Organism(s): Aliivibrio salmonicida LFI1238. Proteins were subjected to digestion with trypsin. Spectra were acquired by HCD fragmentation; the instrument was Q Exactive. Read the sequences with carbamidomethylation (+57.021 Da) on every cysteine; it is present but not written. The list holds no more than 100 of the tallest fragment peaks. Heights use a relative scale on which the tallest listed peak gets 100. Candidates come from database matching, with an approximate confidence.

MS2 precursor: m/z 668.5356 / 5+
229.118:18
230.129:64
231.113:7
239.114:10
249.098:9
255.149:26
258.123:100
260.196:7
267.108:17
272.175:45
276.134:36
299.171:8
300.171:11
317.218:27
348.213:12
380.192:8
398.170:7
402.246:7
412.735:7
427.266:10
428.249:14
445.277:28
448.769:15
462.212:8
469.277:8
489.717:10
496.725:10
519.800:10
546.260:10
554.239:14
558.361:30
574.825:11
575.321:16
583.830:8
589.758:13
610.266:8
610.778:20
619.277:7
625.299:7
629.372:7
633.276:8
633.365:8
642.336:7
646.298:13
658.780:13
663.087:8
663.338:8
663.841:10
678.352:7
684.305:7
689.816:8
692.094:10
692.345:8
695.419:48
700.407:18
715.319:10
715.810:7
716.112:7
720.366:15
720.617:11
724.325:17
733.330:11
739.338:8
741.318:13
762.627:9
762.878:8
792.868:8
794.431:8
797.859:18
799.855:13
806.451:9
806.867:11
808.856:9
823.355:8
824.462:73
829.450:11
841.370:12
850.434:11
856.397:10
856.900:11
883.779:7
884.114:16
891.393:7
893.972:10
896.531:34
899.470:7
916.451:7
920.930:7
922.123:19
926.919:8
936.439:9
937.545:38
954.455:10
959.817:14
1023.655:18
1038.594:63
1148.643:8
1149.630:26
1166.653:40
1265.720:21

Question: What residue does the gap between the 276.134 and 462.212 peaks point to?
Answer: For a gap of 186.078, the match is tryptophan (W), with residue mass 186.079.

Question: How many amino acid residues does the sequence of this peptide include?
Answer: 30 amino acid residues.

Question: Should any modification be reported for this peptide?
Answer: None.

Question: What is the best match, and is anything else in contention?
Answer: GFAWLDTGTHESLHEASSFVQTIEHIQGLK
How sure: 0.99
Lower-ranked matches: n/a

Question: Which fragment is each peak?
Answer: 260.196 (y2+ +LK); 317.218 (y3+ +G); 445.277 (y4+ +Q); 558.361 (y5+ +I); 695.419 (y6+ +H); 348.213 (y6++); 824.462 (y7+ +E); 412.735 (y7++); 937.545 (y8+ +I); 469.277 (y8++); 1038.594 (y9+ +T); 519.800 (y9++); 1166.653 (y10+ +Q); 583.830 (y10++); 1265.720 (y11+ +V); 633.365 (y11++); 829.450 (y15++); 893.972 (y16++ +E); 883.779 (y24+++); 922.123 (y25+++ +D); 959.817 (y26+++ +L); 276.134 (b3+ +GFA); 462.212 (b4+ +W); 427.266 (y4-H2O+); 428.249 (y4-NH3+); 806.451 (y7-H2O+); 1148.643 (y10-H2O+); 1149.630 (y10-NH3+); 574.825 (y10-H2O++); 575.321 (y10-NH3++); 258.123 (b3-H2O+); 229.118 (internal LD); 239.114 (internal TH); 249.098 (internal HE-H2O); 267.108 (internal HE); 272.175 (internal WL-CO); 299.171 (internal IQG); 300.171 (internal WL); 380.192 (internal LHE); 884.114 (y24+++ isotope)

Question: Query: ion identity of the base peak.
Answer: The identity of the m/z 258.123 peak is b3-H2O+: the first 3 residues (GFA), charge 1+ after loss of water.

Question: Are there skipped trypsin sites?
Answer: None present.

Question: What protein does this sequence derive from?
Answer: Glucose-1-phosphate thymidylyltransferase (rmlA, B6EPD6), residues 218 to 247.

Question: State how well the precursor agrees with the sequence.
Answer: Error in ppm: +1.5 (calculated m/z 668.5346).